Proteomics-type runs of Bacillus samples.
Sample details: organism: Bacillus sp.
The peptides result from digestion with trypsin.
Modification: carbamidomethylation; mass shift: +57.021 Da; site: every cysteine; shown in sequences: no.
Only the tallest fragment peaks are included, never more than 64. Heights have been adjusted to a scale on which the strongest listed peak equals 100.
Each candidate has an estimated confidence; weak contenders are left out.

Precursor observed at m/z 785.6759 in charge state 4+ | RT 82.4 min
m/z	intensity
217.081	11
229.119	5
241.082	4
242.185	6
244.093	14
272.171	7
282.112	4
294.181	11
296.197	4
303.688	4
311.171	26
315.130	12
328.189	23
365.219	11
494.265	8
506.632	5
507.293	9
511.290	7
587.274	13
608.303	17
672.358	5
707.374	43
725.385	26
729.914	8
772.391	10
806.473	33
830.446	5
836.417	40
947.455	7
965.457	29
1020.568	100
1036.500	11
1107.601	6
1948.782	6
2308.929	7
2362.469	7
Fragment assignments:
m/z 294.181: y(2) +FK
m/z 365.219: y(3) +A
m/z 494.265: y(4) +E
m/z 608.303: y(5) +N
m/z 707.374: y(6) +V
m/z 836.417: y(7) +E
m/z 965.457: y(8) +E
m/z 1036.500: y(9) +A
m/z 296.197: b(3) +VPV
m/z 507.293: b(5) +PN
m/z 806.473: b(8) +VSL
m/z 1020.568: b(10) +VD
m/z 947.455: y(8)-H2O
m/z 217.081: int(TD)
m/z 229.119: int(DL)
m/z 242.185: int(LK)
m/z 244.093: int(NE)
m/z 311.171: int(VPN)
m/z 315.130: int(NEA)
m/z 328.189: int(LVD)
m/z 511.290: int(PNVSL)
Peptide matches:
1. VPVPNVSLVDLVVDLKTDVTAEEVNEAFK: 90%
Mass error: +1.4 ppm | Share of listed intensity explained: 78% | Bond coverage: 12 of 28 | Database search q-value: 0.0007 | Residues whose order the peaks leave open: V1-V3, P4-N5, V6-L8, V9-D10, L11-T20, F28-K29